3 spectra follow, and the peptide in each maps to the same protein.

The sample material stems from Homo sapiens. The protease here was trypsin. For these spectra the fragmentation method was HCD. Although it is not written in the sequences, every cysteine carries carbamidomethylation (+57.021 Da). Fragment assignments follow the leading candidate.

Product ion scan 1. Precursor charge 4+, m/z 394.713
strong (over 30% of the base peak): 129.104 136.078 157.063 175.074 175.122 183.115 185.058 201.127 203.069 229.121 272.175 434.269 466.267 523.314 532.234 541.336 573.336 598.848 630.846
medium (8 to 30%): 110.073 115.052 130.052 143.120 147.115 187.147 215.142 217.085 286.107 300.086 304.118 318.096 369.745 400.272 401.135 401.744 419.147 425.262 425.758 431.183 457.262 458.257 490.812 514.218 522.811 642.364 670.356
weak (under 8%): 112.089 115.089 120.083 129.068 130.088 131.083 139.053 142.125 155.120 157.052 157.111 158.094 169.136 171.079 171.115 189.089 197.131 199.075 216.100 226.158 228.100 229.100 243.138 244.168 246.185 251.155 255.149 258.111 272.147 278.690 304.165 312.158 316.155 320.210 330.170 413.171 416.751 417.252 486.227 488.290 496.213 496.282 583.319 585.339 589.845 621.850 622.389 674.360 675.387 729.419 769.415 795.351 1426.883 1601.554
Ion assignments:
mz,ion
175.122,y1 +R
272.175,y2 +P
400.272,y3 +K
278.690,y4++ +R
401.744,y6++ +VM(+15.99)
466.267,y7++ +E
522.811,y8++ +L
573.336,y9++ +T
630.846,y10++ +D
674.360,y11++ +S
229.121,b2 +LD
316.155,b3 +S
431.183,b4 +D
532.234,b5 +T
157.111,y1-H2O
158.094,y1-NH3
255.149,y2-NH3
369.745,y6-CH4SO++
434.269,y7-CH4SO++
457.262,y7-H2O++
490.812,y8-CH4SO++
541.336,y9-CH4SO++
598.848,y10-CH4SO++
621.850,y10-H2O++
642.364,y11-CH4SO++
413.171,b4-H2O
514.218,b5-H2O
201.127,a2
286.107,int. SDT-H2O
300.086,int. DSD-H2O
304.118,int. SDT
312.158,int. DTL-H2O
318.096,int. DSD
330.170,int. DTL
419.147,int. DSDT
112.089,imm R-NH3
523.314,y8++ M+1
Sequence: LDSDTLEVM(+15.99)RKPR [high, 99%]

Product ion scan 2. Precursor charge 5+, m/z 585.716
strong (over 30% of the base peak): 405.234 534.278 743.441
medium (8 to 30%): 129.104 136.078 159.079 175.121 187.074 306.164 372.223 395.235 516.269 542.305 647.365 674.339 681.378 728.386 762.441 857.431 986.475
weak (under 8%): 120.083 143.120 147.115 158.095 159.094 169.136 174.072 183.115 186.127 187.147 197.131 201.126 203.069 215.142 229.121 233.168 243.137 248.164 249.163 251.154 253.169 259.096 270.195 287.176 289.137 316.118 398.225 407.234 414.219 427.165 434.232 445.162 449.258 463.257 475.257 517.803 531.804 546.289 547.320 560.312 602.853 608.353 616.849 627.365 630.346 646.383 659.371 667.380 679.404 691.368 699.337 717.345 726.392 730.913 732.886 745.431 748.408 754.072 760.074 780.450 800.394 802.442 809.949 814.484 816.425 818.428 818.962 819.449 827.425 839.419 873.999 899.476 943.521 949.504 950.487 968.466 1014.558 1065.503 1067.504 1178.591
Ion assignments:
mz,ion
175.121,y1 +R
306.164,y2 +M
405.234,y3 +V
534.278,y4 +E
647.365,y5 +L
748.408,y6 +T
1065.503,y9 +DSD
1178.591,y10 +L
732.886,y13++ +TGK
270.195,b2 +IR
674.339,b5 +EM(+15.99)Q
802.442,b6 +K
949.504,b7 +F
475.257,b7++
531.804,b8++ +L
560.312,b9++ +G
616.849,b10++ +L
681.378,b11++ +E
730.913,b12++ +V
809.949,b14++ +TG
873.999,b15++ +K
726.392,b19+++
760.074,b20+++ +T
158.095,y1-NH3
289.137,y2-NH3
516.269,y4-H2O
253.169,b2-NH3
287.176,int. TGK
120.083,imm F
Sequence: IREM(+15.99)QKFLGLEVTGKLDSDTLEVMR [high, 99%]

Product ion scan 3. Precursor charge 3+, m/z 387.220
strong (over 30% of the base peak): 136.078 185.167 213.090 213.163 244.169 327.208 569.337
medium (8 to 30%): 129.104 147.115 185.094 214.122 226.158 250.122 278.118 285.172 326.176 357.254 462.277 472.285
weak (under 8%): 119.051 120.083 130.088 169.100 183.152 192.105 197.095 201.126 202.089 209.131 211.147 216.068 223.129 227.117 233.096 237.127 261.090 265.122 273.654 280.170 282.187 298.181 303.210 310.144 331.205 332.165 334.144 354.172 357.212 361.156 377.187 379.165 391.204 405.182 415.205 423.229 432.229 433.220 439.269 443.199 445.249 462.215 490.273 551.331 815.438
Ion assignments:
mz,ion
147.115,y1 +K
244.169,y2 +P
357.254,y3 +L
472.285,y4 +D
569.337,y5 +P
285.172,y5++
213.163,b2 +IV
327.208,b3 +N
490.273,b4 +Y
129.104,y1-H2O
130.088,y1-NH3
226.158,y2-H2O
551.331,y5-H2O
815.438,y7-H2O
185.167,a2
462.277,a4
183.152,int. LP-CO
185.094,int. PD-CO
211.147,int. LP
213.090,int. PD
214.122,int. VN
237.127,int. YT-CO
250.122,int. NY-CO
265.122,int. YT
278.118,int. NY
326.176,int. PDL
361.156,int. NYT-H2O
377.187,int. VNY
379.165,int. NYT
423.229,int. PDLP
136.078,imm Y
Sequence: IVNYTPDLPK [high, 99%]

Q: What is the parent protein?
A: Stromelysin-1 (MMP3, P08254).

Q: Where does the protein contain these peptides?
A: IREMQKFLGLEVTGKLDSDTLEVMR (64-88), LDSDTLEVMRKPR (79-91), IVNYTPDLPK (118-127).

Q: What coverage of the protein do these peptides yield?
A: A total of 38 of 477 residues (8%).